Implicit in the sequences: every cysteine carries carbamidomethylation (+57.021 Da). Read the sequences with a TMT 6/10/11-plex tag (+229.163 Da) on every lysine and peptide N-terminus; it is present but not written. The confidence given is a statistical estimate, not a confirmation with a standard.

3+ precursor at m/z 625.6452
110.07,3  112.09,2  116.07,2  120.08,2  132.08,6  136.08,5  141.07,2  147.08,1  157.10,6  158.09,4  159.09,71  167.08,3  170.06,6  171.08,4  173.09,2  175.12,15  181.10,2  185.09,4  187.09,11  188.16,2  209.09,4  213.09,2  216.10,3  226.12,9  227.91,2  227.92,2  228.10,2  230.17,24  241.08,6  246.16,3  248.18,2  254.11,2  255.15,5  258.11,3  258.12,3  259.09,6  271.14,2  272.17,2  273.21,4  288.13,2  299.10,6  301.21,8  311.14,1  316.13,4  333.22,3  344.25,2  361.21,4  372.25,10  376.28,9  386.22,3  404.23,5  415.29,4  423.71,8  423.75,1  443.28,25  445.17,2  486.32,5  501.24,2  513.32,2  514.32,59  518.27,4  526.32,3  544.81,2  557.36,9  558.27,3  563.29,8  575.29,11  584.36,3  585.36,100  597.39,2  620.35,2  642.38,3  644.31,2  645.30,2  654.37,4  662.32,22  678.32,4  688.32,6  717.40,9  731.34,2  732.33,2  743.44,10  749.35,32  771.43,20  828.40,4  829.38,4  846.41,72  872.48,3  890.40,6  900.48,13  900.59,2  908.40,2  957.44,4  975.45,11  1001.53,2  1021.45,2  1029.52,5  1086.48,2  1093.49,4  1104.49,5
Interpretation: AAAAAWEEPSSGNGTAR (prob. 0.99)
Modified residues: only the fixed ones; Formula: C76[13C]4H124N23[15N]O28; Bonds covered: 15 of 16; Protein match: Protein RCC2 (RCC2, Q9P258); Organism: Homo sapiens; Observed mass: 1873.914 Da; Residues the ladder does not order: G14-T15
Fragment assignments: Imm-R-NH3 (112.09); int. PS-CO (157.10); y1-NH3 (158.09); Imm-W (159.09); int. PS-H2O (167.08); int. TA (173.09); y1 (175.12); int. PS (185.09); intact tag (230.17); int. EE-H2O (241.08); y2 (246.16); int. AW (258.12); int. EE (259.09); a1 (273.21); int. WE-CO (288.13); b1 (301.21); int. WE (316.13); a2 (344.25); b2 (372.25); y4 (404.23); a3 (415.29); y9^2 (423.71); b3 (443.28); int. WEE (445.17); a4 (486.32); y5-NH3 (501.24); b4 (514.32); y5 (518.27); a5 (557.36); y6-NH3 (558.27); y6 (575.29); b5 (585.36); y7-H2O (644.31); y7-NH3 (645.30); y7 (662.32); y8-H2O (731.34); y8-NH3 (732.33); a6 (743.44); y8 (749.35); b6 (771.43); y9-H2O (828.40); y9-NH3 (829.38); y9 (846.41); a7 (872.48); b7 (900.48); y10-H2O (957.44); y10 (975.45); a8 (1001.53); b8 (1029.52); y11-H2O (1086.48); y11 (1104.49)

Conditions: Taxonomy: Homo sapiens. Sample conditions: strain: HEK293; material: cell lysate; treatment: anti-myc co-immunoprecipitation (PMP22 bait); extract: anti-myc immunoprecipitate; method: TMT 6-plex, MudPIT LC-MS/MS. The enzyme used for digestion was trypsin. Dissociation method: HCD.